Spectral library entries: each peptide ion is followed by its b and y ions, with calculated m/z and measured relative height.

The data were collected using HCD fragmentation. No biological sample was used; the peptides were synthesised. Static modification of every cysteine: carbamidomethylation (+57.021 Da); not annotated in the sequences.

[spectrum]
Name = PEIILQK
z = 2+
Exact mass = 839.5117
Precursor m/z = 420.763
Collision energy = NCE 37
m/z (Th), Relative, Ion
147.1128, 21, y1
227.1026, 100, b2
275.1714, 20, y2
340.1867, 79, b3
388.2554, 31, y3
453.2708, 22, b4
501.3395, 12, y4
566.3548, 2, b5
614.4236, 9, y5
743.4662, 7, y6

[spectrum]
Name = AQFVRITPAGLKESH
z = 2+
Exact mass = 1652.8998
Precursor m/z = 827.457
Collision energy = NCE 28
m/z (Th), Relative, Ion
156.0768, 80, y1
243.1088, 60, y2
372.1514, 40, y3
500.2463, 20, y4
706.4064, 60, b13(2+)
749.9225, 100, b14(2+)
816.4727, 40, b7
838.4418, 40, y8
1154.6681, 40, b11
1282.7631, 40, b12
1411.8057, 40, b13
1498.8376, 20, b14

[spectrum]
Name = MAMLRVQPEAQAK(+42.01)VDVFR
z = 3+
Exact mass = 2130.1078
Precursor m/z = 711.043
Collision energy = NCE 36
m/z (Th), Relative, Ion
175.1190, 30, y1
203.0849, 31, b2
322.1874, 17, y2
334.1254, 12, b3
403.2320, 5, y6(2+)
421.2558, 70, y3
464.2488, 3, b8(2+)
528.7701, 4, b9(2+)
536.2827, 54, y4
603.3105, 22, b5
635.3511, 65, y5
702.3790, 17, b6
805.4567, 60, y6
830.4375, 100, b7
842.9601, 9, y14(2+)
876.4938, 97, y7
899.5021, 15, y15(2+)
965.0224, 43, y16(2+)
1000.5410, 33, y17(2+)
1004.5524, 33, y8
1056.5328, 37, b9
1075.5895, 38, y9
1127.5699, 26, b10
1204.6321, 9, y10
1255.6285, 4, b11
1301.6848, 15, y11
1326.6656, 5, b12

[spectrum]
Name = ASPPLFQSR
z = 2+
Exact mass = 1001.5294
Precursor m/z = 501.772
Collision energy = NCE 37
m/z (Th), Relative, Ion
159.0764, 4, b2
175.1190, 4, y1
262.1510, 3, y2
374.2110, 42, y6(2+)
390.2096, 6, y3
422.7374, 46, y7(2+)
537.2780, 37, y4
650.3621, 29, y5
747.4148, 100, y6
844.4676, 14, y7

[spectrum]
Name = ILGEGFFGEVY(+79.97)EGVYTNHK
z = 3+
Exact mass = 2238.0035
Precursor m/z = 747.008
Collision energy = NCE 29
m/z (Th), Relative, Ion
147.1128, 7, y1
227.1754, 43, b2
284.1969, 8, b3
398.2146, 7, y3
499.2623, 9, y4
595.7476, 8, y9(2+)
645.2817, 9, y10(2+)
662.3256, 40, y5
738.3138, 27, y12(2+)
811.8480, 49, y13(2+)
818.4155, 22, y7
885.3822, 10, y14(2+)
913.8929, 25, y15(2+)
947.4581, 12, y8
1006.9249, 100, y17(2+)
1063.4669, 33, y18(2+)
1190.4878, 35, y9
1289.5562, 11, y10
1475.6202, 19, y12

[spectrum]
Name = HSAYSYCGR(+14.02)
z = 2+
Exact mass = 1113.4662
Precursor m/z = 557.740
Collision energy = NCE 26
m/z (Th), Relative, Ion
189.1346, 2, y1
225.0982, 81, b2
246.1561, 2, y2
296.1353, 15, b3
406.1867, 4, y3
410.1763, 2, y6(2+)
459.1987, 10, b4
546.2307, 3, b5
569.2501, 10, y4
656.2820, 29, y5
709.2940, 2, b6
819.3454, 39, y6
869.3246, 2, b7
890.3825, 96, y7
926.3461, 1, b8
977.4146, 100, y8

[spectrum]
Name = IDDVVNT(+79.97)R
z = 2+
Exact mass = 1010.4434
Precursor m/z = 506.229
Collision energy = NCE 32
m/z (Th), Relative, Ion
175.1190, 28, y1
229.1183, 57, b2
344.1452, 87, b3
443.2137, 7, b4
470.1759, 18, y3
569.2443, 71, y4
668.3127, 39, y5
783.3397, 88, y6
898.3666, 100, y7

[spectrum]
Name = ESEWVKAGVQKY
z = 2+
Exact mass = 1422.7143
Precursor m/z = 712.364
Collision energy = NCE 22
m/z (Th), Relative, Ion
182.0812, 7, y1
217.0819, 14, b2
310.1761, 82, y2
346.1245, 49, b3
438.2347, 29, y3
532.2038, 47, b4
537.3031, 7, y4
539.8058, 45, y9(2+)
594.3246, 31, y5
604.3271, 51, y10(2+)
621.8275, 74, b11(2+)
631.2722, 54, b5
647.8431, 65, y11(2+)
665.3617, 53, y6
759.3672, 5, b6
793.4567, 100, y7
830.4043, 24, b7
887.4258, 12, b8
892.5251, 61, y8
986.4942, 31, b9
1078.6044, 36, y9
1114.5527, 73, b10
1207.6470, 9, y10
1242.6477, 5, b11

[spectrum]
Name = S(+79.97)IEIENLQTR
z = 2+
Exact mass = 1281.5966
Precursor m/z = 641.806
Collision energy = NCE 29
m/z (Th), Relative, Ion
175.1190, 8, y1
276.1666, 14, y2
281.0897, 12, b2
404.2252, 20, y3
410.1323, 17, b3
437.2431, 6, y7(2+)
517.3093, 14, y4
631.3522, 47, y5
760.3948, 100, y6
873.4789, 90, y7
1002.5214, 50, y8

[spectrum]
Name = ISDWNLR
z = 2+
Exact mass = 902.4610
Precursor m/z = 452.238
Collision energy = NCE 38
m/z (Th), Relative, Ion
175.1190, 61, y1
201.1234, 8, b2
288.2030, 37, y2
402.2459, 11, y3
588.3253, 70, y4
616.2725, 2, b5
703.3522, 33, y5
790.3842, 100, y6